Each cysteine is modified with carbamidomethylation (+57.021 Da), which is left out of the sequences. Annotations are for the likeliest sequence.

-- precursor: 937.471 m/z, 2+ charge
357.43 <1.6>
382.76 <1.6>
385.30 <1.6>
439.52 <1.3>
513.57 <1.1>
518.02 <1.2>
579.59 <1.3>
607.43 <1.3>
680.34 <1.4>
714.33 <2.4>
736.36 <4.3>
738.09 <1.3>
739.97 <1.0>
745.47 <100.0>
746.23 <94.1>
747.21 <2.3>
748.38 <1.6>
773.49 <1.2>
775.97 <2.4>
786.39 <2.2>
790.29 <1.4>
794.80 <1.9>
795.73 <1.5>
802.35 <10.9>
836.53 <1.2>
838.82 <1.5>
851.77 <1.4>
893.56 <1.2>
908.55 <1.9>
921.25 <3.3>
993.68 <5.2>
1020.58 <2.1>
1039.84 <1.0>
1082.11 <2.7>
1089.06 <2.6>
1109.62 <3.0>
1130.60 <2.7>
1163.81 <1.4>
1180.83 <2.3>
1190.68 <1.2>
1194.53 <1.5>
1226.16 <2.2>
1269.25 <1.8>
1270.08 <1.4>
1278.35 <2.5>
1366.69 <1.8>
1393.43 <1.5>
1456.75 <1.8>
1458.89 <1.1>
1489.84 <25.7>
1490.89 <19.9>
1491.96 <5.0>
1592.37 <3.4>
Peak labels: 1109.62 y9 | 1180.83 y10 +A | 1489.84 y13 +PPD | 745.47 y13 2+ | 802.35 y14 2+ +I | 1490.89 y13 isotope
Peptide candidates:
  N[Deamidated]GVIPPDATTLNYVENR: 0.98
Cleavages seen: 4 of 16
From protein: 3-isopropylmalate dehydratase large subunit, chloroplastic (IIL1, Q94AR8)
Taxon: Arabidopsis thaliana
Order not shown by the fragments: N1-V3, P5-D7, T9-R17

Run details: Taxonomy: Arabidopsis thaliana. Sample conditions: strain: Columbia-0; genotype: wild type; time: 10 d growth, 5 min treatment; medium: modified Murashige and Skoog liquid medium with 1% sucrose; extract: soluble fraction, phosphopeptides enriched by TiO2; fraction: SCX fraction 6. Spectrometer: LTQ Orbitrap. The fragment scans are low resolution (about ±0.5 m/z).